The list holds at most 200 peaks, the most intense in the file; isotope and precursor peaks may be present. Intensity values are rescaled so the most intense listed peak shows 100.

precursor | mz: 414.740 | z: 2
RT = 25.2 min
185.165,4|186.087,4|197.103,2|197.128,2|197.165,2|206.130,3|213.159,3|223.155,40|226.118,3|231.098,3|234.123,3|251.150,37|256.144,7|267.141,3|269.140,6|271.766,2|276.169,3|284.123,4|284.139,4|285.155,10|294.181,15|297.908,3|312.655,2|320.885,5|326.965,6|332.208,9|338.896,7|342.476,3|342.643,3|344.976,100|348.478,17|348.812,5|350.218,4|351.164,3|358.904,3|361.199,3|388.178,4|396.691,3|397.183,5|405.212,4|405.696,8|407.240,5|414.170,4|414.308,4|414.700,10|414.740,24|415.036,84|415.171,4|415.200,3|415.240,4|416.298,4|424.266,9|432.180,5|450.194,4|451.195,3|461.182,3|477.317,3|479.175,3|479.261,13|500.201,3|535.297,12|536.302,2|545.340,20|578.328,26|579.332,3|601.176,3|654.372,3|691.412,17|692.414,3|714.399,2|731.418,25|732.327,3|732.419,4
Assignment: HLVGQFK (confident)
Modified residues: none; Intensity explained: 34%; Bonds covered: 5 of 6; From protein: Iron-sulfur cluster biogenesis chaperone, mitochondrial (CTHT_0033740, G0S5V3)
Interpreted peaks:
223.155 a2
251.150 b2
276.169 y2-H2O
285.155 internal VGQ
294.181 y2
332.208 b3-H2O
350.218 b3
405.212 y3-NH3
407.240 b4
414.740 prec²⁺
479.261 y4
535.297 b5
536.302 b5 13C
578.328 y5
579.332 y5 13C
691.412 y6
692.414 y6 13C

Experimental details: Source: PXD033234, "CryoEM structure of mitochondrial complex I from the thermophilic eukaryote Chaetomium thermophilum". The sample analysed here came from Thermochaetoides thermophila. Recorded for this sample: material: purified mitochondrial complex I. Proteolytic enzyme: trypsin. Measured on Orbitrap Fusion Lumos (HCD).